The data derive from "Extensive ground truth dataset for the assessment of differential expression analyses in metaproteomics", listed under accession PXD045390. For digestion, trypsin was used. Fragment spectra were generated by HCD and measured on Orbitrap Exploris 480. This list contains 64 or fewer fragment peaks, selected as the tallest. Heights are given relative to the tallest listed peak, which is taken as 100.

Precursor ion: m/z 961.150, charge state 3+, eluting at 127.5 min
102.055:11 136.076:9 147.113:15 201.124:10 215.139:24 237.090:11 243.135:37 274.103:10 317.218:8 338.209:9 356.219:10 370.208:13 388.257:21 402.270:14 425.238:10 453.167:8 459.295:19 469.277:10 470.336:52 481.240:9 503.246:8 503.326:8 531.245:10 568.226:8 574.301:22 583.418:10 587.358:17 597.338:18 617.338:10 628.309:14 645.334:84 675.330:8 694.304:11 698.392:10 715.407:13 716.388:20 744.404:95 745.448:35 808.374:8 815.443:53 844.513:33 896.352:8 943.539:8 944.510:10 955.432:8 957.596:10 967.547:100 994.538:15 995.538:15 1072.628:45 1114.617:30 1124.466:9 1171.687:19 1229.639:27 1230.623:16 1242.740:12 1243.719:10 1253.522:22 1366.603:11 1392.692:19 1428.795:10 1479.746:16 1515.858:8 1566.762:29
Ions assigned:
y(1) +K 147.11
y(4) +GVV 402.27
y(5) +T 503.33
y(7) +EI 745.45
y(8) +V 844.51
y(9) +L 957.60
y(10) +D 1072.63
y(11) +V 1171.69
y(12) +A 1242.74
y(14) +GE 1428.80
b(2) +IS 201.12
b(5) +SNE 531.25
b(6) +Y 694.30
b(8) +SD 896.35
b(10) +LD 1124.47
b(11) +E 1253.52
b(12) +L 1366.60
a(5) 503.25
internal SGE 274.10
immonium E 102.06
immonium Y 136.08
Peptide call: ISSNEYSDLDELSGEAVDLVEITGVVK 99%
Modified residues: none; Elemental formula: C124H201N29O49; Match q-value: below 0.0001
Likely interfering peptide: ELLSSYDFPGDDIPIIK (2+), giving b(2) 243.14, b(3) 356.22, y(4) 470.34, y(5) 583.42, b(7) 808.37, y(9) 967.55, y(10) 1114.62, y(11) 1229.64, y(13) 1479.75, y(14) 1566.76